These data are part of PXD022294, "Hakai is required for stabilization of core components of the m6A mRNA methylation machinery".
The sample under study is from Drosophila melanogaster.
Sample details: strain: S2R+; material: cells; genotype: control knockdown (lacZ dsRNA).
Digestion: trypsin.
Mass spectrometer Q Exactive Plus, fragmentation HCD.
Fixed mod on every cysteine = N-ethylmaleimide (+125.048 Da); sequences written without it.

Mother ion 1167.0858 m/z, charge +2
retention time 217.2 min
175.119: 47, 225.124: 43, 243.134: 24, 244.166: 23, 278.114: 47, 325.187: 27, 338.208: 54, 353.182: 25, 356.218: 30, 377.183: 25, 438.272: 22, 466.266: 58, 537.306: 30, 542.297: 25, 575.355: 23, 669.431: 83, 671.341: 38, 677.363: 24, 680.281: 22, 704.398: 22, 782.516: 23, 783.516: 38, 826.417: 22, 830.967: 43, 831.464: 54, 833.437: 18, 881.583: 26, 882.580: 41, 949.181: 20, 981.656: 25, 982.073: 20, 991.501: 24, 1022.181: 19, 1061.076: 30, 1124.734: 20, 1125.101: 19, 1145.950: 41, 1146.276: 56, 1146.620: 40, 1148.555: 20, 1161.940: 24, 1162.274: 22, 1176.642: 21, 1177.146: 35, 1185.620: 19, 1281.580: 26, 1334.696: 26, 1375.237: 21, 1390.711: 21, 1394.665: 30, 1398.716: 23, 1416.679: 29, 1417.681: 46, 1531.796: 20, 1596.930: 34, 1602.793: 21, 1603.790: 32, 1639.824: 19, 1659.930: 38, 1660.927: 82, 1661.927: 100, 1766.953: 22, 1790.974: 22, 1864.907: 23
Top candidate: [Gln->pyro-Glu]-QGALIASAMILIQHTDQSCPK (0.90)
Chemical formula: C101H165N27O32S2; Precursor error: +0.6 ppm; Cleavages seen: 7 of 20; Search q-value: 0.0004; Protein: 26S proteasome non-ATPase regulatory subunit 1 (Rpn2, Q9V3P6); Protein positions: 701-721; Taxon: Drosophila melanogaster; Observed mass: 2332.157 Da
Fragment assignments: 244.166: y2 +PK, 1281.580: y10, 1394.665: y11 +L, 353.182: b4, 466.266: b5 +I, 537.306: b6 +A, 826.417: b9 +SAM, 677.363: b8-H2O, 325.187: a4, 438.272: a5